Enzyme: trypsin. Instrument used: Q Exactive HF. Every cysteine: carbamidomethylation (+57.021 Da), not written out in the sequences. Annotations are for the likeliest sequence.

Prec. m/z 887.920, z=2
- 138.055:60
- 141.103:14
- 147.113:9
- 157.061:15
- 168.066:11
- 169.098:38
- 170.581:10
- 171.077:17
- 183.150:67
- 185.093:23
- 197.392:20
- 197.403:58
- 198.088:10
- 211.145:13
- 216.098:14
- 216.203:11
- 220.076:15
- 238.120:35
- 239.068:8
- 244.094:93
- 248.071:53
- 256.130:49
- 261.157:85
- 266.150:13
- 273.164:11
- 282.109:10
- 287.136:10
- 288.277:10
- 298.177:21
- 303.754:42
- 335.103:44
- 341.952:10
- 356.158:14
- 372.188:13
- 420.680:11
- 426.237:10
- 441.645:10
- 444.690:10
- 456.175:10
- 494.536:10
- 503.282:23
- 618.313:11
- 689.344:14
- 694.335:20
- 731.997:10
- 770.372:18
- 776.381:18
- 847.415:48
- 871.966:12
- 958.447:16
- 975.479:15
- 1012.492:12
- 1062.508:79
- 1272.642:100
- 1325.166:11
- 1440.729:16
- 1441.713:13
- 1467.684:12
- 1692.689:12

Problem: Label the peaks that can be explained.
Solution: y12 = 1272.642, y2 = 261.157, y10 = 1062.508, b2 = 248.071, int SPA = 256.130, y8 = 847.415, b3 = 335.103, int SPA-H2O = 238.120, y4 = 503.282, int PLS = 298.177, y7 = 776.381, y14 = 1440.729, y9-NH3 = 958.447, y9 = 975.479, a2 = 220.076, y6 = 689.344, y3-H2O = 372.188, int PAP = 266.150, y5 = 618.313, int PLSQ = 426.237, int SQA = 287.136, y1 = 147.113

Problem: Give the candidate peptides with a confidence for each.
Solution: {"SCSPAPLSQASADLENK": 0.99}